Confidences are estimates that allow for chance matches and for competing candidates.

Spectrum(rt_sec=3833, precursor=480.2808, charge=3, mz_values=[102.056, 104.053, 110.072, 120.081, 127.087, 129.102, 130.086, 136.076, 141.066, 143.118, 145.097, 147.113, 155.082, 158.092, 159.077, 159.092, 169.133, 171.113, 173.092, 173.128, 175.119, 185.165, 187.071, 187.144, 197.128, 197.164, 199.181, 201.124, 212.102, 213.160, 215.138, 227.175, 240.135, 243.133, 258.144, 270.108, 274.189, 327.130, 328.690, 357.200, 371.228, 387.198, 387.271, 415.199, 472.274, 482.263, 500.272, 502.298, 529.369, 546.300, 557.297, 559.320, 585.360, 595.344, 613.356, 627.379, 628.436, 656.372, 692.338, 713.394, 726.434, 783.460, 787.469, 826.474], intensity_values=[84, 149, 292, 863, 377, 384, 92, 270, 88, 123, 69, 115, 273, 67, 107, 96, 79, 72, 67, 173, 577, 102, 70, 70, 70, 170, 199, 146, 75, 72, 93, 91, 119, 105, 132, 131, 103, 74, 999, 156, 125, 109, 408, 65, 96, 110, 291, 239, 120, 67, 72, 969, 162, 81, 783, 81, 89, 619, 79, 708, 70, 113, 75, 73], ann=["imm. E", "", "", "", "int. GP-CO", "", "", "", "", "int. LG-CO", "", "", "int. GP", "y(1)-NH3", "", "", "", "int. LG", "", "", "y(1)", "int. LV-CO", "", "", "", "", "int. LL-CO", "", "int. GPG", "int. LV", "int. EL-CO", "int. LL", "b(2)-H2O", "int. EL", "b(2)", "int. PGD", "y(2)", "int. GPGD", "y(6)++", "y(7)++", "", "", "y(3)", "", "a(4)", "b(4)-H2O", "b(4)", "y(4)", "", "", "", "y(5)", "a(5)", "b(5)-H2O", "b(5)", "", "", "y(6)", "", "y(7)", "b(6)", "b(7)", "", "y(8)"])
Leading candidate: KEELLLGPGDLVR
How sure: 0.99
Chemical formula: C64H111N17O20; Error: +1.0 ppm; Backbone bonds with an ion: 10 of 12; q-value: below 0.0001; Protein match: Transcription termination factor Rho (rho, Q1D0P8); Location: 369-381; Organism: Myxococcus xanthus; Neutral mass: 1437.821 Da; Residues whose order the peaks leave open: K1-E2, E3-L4

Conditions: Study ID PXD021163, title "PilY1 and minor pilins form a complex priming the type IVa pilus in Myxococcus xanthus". Species: Myxococcus xanthus DK 1622. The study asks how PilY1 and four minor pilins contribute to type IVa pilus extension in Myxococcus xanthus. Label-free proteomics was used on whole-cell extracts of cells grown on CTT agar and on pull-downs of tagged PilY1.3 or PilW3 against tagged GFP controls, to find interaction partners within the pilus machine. The sample: strain: DK1622 derivative. Digestion was done with trypsin. Recorded on Q Exactive.